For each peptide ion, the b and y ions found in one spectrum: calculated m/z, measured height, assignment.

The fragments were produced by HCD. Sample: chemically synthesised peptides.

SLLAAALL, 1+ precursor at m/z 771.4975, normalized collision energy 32
[
201.123		42 [b2]
245.186		30 [y2]
314.207		89 [b3]
385.245		62 [b4]
456.282		100 [b5]
527.319		94 [b6]
]

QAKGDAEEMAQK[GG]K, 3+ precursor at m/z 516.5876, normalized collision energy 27
[
147.113		7 [y1]
200.103		3 [b2]
294.677		11 [y4^2]
350.667		9 [b7^2]
360.197		17 [y5^2]
389.251		18 [y2]
415.188		26 [b8^2]
424.718		5 [y6^2]
480.708		6 [b9^2]
517.309		37 [y3]
571.283		7 [b6]
588.346		100 [y4]
610.782		2 [y10^2]
674.830		7 [y11^2]
700.326		23 [b7]
701.325		8 [b12^2]
710.348		5 [y12^2]
719.387		54 [y5]
829.369		44 [b8]
848.429		21 [y6]
960.409		5 [b9]
]

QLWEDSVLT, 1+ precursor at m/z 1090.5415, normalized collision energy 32
[
233.150		8 [y2]
242.150		100 [b2]
428.229		81 [b3]
557.272		36 [b4]
672.299		26 [b5]
759.331		30 [b6]
858.399		15 [b7]
971.483		8 [b8]
]

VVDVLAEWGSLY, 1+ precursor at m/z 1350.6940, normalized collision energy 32
[
182.081		2 [y1]
199.144		10 [b2]
295.165		5 [y2]
314.171		100 [b3]
413.239		57 [b4]
526.324		24 [b5]
597.361		26 [b6]
625.298		7 [y5]
726.403		23 [b7]
912.483		12 [b8]
969.504		17 [b9]
1056.536		2 [b10]
]

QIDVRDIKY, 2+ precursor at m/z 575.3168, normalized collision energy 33
[
182.081		31 [y1]
242.150		9 [b2]
310.176		46 [y2]
357.177		3 [b3]
397.232		9 [y6^2]
420.732		2 [b7^2]
423.260		18 [y3]
454.745		2 [y7^2]
484.780		17 [b8^2]
511.287		2 [y8^2]
694.388		11 [y5]
793.457		40 [y6]
840.457		32 [b7]
908.484		100 [y7]
968.552		11 [b8]
1021.568		13 [y8]
]

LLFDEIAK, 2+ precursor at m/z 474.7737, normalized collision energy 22
[
147.113		2 [y1]
218.150		2 [y2]
227.175		37 [b2]
361.690		3 [y6^2]
374.244		1 [b3]
418.232		2 [y7^2]
460.277		2 [y4]
575.304		8 [y5]
722.372		100 [y6]
835.456		15 [y7]
]

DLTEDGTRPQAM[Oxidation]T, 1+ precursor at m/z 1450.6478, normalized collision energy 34
[
330.166		2 [b3]
563.249		37 [y5]
574.235		4 [b5]
732.305		4 [b7]
877.420		100 [y8]
888.406		50 [b8]
992.447		7 [y9]
1113.517		4 [b10]
1184.554		4 [b11]
1331.590		2 [b12]
1335.621		11 [y12]
]

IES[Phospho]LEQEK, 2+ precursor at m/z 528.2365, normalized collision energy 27
[
147.113		13 [y1]
243.134		73 [b2]
276.155		14 [y2]
404.214		18 [y3]
410.132		12 [b3]
471.694		12 [y7^2]
533.257		33 [y4]
646.341		25 [y5]
652.259		4 [b5]
813.339		100 [y6]
942.382		35 [y7]
]

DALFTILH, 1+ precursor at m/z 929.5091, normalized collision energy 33
[
156.077		100 [y1]
187.071		7 [b2]
269.161		52 [y2]
300.155		28 [b3]
382.245		16 [y3]
447.224		10 [b4]
483.293		16 [y4]
548.271		33 [b5]
630.361		5 [y5]
661.356		7 [b6]
743.445		3 [y6]
774.440		2 [b7]
]

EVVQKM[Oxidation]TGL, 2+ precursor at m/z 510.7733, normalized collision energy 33
[
132.102		52 [y1]
189.123		49 [y2]
229.118		100 [b2]
290.171		13 [y3]
347.184		10 [y6^2]
396.718		35 [y7^2]
437.206		26 [y4]
445.226		19 [b8^2]
565.301		87 [y5]
693.360		70 [y6]
792.428		92 [y7]
]

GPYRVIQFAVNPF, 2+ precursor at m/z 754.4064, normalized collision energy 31
[
166.086		1 [y1]
263.139		100 [y2]
377.182		13 [y3]
407.732		3 [b7^2]
474.246		3 [b4]
481.266		4 [b8^2]
516.785		7 [b9^2]
573.314		2 [b5]
671.867		1 [b12^2]
686.398		5 [b6]
814.457		8 [b7]
961.525		6 [b8]
1032.562		20 [b9]
1131.631		25 [b10]
1245.674		54 [b11]
]

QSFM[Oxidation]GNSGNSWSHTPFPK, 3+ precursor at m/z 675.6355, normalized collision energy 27
[
147.113		3 [y1]
216.098		7 [b2]
244.166		42 [y2]
363.166		4 [b3]
391.234		3 [y3]
407.216		6 [y7^2]
488.287		20 [y4]
500.256		5 [y8^2]
543.772		3 [y9^2]
589.334		9 [y5]
629.304		14 [y11^2]
672.820		27 [y12^2]
726.393		6 [y6]
729.842		18 [y13^2]
758.352		100 [y14^2]
813.425		22 [y7]
831.870		27 [y15^2]
905.404		28 [y16^2]
948.920		13 [y17^2]
999.505		7 [y8]
1086.537		6 [y9]
]

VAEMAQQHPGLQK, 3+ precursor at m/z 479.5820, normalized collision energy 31
[
147.113		16 [y1]
171.113		51 [b2]
271.668		2 [y5^2]
275.171		8 [y2]
300.155		12 [b3]
340.198		1 [y6^2]
388.255		4 [y3]
404.227		1 [y7^2]
445.277		11 [y4]
468.257		5 [y8^2]
503.775		37 [y9^2]
542.330		100 [y5]
569.295		40 [y10^2]
633.817		26 [y11^2]
669.335		36 [y12^2]
679.389		24 [y6]
807.447		13 [y7]
935.506		10 [y8]
992.462		4 [b9]
1006.543		19 [y9]
1137.583		6 [y10]
]